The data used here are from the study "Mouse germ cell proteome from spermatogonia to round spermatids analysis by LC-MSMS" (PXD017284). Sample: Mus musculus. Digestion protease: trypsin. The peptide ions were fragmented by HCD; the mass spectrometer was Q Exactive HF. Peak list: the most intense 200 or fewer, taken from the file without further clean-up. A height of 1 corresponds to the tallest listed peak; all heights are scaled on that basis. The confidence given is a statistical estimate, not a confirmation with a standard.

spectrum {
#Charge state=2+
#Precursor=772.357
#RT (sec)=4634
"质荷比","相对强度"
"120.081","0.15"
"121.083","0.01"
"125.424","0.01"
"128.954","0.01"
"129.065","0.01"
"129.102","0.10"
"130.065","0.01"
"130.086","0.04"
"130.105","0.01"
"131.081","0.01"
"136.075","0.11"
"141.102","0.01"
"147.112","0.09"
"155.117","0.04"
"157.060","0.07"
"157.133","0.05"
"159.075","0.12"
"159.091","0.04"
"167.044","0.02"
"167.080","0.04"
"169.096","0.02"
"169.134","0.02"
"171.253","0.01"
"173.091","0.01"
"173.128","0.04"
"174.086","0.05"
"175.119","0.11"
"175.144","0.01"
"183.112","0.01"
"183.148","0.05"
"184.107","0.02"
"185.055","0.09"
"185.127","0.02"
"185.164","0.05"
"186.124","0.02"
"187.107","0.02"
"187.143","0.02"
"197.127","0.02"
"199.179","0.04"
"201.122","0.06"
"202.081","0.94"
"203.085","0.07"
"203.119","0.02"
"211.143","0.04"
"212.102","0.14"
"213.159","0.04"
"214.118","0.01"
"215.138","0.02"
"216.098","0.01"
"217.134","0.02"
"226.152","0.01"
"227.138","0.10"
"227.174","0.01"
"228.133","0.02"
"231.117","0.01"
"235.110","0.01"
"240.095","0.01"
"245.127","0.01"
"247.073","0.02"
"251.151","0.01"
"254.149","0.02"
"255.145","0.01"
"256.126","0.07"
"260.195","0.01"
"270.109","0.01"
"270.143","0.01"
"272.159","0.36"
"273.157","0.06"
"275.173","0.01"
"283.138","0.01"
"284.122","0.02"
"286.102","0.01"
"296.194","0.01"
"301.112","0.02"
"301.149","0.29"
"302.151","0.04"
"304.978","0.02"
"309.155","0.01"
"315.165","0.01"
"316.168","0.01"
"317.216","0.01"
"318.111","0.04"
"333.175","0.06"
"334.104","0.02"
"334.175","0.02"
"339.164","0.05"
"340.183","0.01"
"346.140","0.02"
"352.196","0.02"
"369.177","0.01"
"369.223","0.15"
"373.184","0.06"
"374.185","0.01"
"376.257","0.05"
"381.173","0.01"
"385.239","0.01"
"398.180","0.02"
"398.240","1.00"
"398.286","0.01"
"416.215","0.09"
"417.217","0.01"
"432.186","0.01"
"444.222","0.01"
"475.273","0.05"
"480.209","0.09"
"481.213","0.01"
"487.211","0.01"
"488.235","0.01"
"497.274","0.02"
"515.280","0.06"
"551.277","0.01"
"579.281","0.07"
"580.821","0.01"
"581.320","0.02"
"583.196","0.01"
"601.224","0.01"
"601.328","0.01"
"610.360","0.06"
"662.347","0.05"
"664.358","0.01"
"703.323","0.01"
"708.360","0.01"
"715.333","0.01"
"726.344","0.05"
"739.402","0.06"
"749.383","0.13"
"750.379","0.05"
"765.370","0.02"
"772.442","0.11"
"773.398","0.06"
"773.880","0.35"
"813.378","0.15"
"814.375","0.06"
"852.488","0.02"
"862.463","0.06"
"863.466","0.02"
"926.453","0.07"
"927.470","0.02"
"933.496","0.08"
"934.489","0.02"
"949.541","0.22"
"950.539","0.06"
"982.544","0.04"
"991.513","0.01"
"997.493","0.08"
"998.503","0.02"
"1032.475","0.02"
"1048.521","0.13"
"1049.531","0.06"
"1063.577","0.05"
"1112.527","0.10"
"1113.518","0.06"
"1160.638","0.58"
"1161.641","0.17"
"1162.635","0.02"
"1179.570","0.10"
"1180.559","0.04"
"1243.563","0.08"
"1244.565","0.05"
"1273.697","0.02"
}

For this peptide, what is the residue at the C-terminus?
Lysine (K).

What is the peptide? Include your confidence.
SNVMDALSFVM[Oxidation]GEK (confidence 0.99)

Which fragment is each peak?
120.081 → immonium F
121.083 → immonium F isotope
129.102 → y1-H2O
130.086 → y1-NH3
130.105 → y1-H2O isotope
147.112 → y1
174.086 → a2
185.055 → b2-NH3
202.081 → b2
203.085 → b2 isotope
273.157 → a3
283.138 → b3-H2O
284.122 → b3-NH3
301.149 → b3
302.151 → b3 isotope
315.165 → y3-H2O
318.111 → internal MDA
333.175 → y3
334.104 → internal M[Oxidation]GE
334.175 → internal SFV
346.140 → internal VMD
398.180 → y7-H2O++
432.186 → b4
480.209 → y4
481.213 → y4 isotope
515.280 → y5-CH4SO
579.281 → y5
601.224 → b6-NH3
662.347 → y6-CH4SO
726.344 → y6
749.383 → y7-CH4SO
813.378 → y7
814.375 → y7 isotope
862.463 → y8-CH4SO
863.466 → y8-CH4SO isotope
926.453 → y8
933.496 → y9-CH4SO
997.493 → y9
998.503 → y9 isotope
1048.521 → y10-CH4SO
1049.531 → y10-CH4SO isotope
1112.527 → y10
1179.570 → y11-CH4SO
1243.563 → y11
1244.565 → y11 isotope
Probable co-eluting peptide: SALLPNPLELQPPR [z=2] - b2 159.075, y1 175.119, b3 272.159, y3 369.223, b4 385.239, y5 610.360, y6 739.402, y7 852.488, y8 949.541, y9 1063.577, y10 1160.638